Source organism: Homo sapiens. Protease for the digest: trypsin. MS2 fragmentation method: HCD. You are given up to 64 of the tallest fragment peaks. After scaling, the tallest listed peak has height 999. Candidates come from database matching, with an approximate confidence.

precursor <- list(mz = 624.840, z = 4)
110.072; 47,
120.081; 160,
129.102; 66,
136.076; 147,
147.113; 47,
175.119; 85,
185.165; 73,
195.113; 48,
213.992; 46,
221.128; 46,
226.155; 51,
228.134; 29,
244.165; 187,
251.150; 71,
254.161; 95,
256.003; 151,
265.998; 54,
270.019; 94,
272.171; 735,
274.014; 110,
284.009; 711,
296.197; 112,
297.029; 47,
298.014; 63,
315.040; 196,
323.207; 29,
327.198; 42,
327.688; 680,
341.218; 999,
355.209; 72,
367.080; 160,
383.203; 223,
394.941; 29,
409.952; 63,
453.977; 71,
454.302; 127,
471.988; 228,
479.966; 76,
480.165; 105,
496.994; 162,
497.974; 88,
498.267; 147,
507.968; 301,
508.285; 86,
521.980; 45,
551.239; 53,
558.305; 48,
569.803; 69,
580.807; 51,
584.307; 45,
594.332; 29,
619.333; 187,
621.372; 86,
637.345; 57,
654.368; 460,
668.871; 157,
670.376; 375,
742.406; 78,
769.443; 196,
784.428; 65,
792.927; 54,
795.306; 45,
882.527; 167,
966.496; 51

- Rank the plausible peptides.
  KEIHLYQTFVVQLQDPREPR (99%)

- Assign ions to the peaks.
  175.12 y1; 272.17 y2; 654.37 y5; 327.69 y5^2+; 569.80 y9^2+; 619.33 y10^2+; 668.87 y11^2+; 742.41 y12^2+; 792.93 y13^2+; 508.29 b4; 621.37 b5; 784.43 b6; 580.81 b9^2+; 254.16 y2-H2O; 383.20 y3-H2O; 637.35 y5-NH3; 498.27 b8-H2O^2+; 341.22 internal VQL; 110.07 imm(H); 120.08 imm(F); 136.08 imm(Y)

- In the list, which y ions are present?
  y1, y2, y5, y9, y10, y11, y12 and y13.

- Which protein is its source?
  Cytokine receptor common subunit gamma (IL2RG, P31785), residues 120 to 139.

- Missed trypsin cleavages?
  2, located after K1 and R17.

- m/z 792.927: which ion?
  The peak at m/z 792.927 is the ion y13^2+, which here means the last 13 residues (TFVVQLQDPREPR), charge 2+.